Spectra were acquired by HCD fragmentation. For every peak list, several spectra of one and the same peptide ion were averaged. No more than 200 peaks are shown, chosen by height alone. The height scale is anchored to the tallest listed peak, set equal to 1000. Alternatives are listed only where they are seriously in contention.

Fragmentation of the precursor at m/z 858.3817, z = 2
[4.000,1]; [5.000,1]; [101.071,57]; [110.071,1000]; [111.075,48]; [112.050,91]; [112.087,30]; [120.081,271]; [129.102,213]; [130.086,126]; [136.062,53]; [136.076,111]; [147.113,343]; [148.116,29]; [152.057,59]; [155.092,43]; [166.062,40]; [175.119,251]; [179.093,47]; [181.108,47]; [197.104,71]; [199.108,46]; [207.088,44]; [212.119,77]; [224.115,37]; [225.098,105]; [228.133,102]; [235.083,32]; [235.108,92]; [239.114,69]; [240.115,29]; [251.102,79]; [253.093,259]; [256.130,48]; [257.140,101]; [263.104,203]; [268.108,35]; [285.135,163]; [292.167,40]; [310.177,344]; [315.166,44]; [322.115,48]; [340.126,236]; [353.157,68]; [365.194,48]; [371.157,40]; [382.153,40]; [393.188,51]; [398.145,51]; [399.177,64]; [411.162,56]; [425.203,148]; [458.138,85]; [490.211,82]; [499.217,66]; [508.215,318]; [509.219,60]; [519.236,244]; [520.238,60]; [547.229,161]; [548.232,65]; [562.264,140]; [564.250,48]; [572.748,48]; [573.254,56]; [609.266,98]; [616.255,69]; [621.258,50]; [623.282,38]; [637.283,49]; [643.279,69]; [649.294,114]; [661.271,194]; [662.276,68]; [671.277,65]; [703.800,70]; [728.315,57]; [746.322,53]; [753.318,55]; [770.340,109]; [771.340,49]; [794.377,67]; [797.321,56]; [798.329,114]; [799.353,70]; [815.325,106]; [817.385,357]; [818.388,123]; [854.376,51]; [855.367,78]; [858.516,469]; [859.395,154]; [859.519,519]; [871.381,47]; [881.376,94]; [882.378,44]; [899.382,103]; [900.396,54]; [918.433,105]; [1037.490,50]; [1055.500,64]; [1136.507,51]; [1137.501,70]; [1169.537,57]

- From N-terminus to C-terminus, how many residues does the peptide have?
  Peptide length = 14 residues.

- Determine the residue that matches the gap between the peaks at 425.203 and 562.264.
  The residue mass of histidine (H) is 137.059, which matches the gap of 137.061.

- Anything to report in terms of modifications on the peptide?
  No modifications to list.

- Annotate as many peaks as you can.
    110.071 imm. H
  111.075 imm. H isotope
  120.081 imm. F
  129.102 y1-H2O
  130.086 y1-NH3
  136.076 imm. Y
  147.113 y1
  148.116 y1 isotope
  197.104 internal SH-CO
  199.108 internal TP
  207.088 internal SH-H2O
  225.098 internal SH
  235.108 a2
  239.114 internal HT
  253.093 internal HD
  256.130 internal PAS
  257.140 internal FH-CO
  263.104 b2
  285.135 internal FH
  292.167 y2-H2O
  310.177 y2
  322.115 internal SHD-H2O
  340.126 internal SHD
  353.157 internal NHT
  393.188 internal PASH
  399.177 internal FHN
  411.162 internal ASHD
  425.203 y3
  490.211 b8-NH3++
  508.215 internal PASHD
  509.219 internal PASHD isotope
  519.236 a4
  520.238 a4 isotope
  547.229 b4
  548.232 b4 isotope
  562.264 y4
  637.283 b11-H2O++
  649.294 y5
  661.271 b5
  662.276 b5 isotope
  671.277 internal PASHDY
  703.800 b12++
  770.340 a6
  771.340 a6 isotope
  798.329 b6
  817.385 y7
  818.388 y7 isotope
  871.381 a7
  881.376 b7-H2O
  882.378 b7-H2O isotope
  899.382 b7
  900.396 b7 isotope
  918.433 y8
  1037.490 y9-H2O
  1055.500 y9
  1169.537 y10

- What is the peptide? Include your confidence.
  FDFHNHTPASHDYK (secure, 99%)

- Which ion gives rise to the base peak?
  The ion at m/z 110.071 is imm. H, corresponding to the immonium ion of histidine.

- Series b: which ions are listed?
  b2, b4, b5, b6, b7 and b12.